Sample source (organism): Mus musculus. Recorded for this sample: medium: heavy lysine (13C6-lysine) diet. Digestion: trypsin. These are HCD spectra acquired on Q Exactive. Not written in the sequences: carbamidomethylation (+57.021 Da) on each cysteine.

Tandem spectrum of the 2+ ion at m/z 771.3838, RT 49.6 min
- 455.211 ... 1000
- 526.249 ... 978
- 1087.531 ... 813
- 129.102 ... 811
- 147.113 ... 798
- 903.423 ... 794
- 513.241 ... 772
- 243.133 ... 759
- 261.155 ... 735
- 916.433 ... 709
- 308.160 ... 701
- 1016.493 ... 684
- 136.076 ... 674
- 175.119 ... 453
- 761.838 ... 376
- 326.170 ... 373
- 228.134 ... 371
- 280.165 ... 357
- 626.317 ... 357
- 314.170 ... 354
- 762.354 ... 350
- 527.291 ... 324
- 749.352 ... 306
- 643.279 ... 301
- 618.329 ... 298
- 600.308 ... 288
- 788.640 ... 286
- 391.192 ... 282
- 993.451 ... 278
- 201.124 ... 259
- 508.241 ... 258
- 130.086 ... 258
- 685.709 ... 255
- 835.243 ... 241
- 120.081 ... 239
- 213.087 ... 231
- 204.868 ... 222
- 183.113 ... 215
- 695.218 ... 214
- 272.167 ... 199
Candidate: (pyro)-QTLEALNYLHDNK [firm]
PTMs: cyclisation to pyroglutamate on the N-terminus | Chemical formula: C68H104N18O23 | Precursor mass error: +0.6 ppm | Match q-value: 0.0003 | Protein match: STE20-like serine/threonine-protein kinase (Slk, O54988) | Residues: 138-150 | Order not shown by the fragments: Q1-T2, N7-Y8, H10-D11
Peak labels: 455.211 = b4, 526.249 = b5, 129.102 = y1-H2O, 147.113 = y1, 903.423 = y7, 513.241 = y4, 243.133 = internal LE, 261.155 = y2, 916.433 = b8, 308.160 = b3-H2O, 136.076 = imm(Y), 326.170 = b3, 228.134 = internal LN, 626.317 = y5, 314.170 = internal LEA, 508.241 = b5-H2O, 130.086 = y1-NH3, 213.087 = b2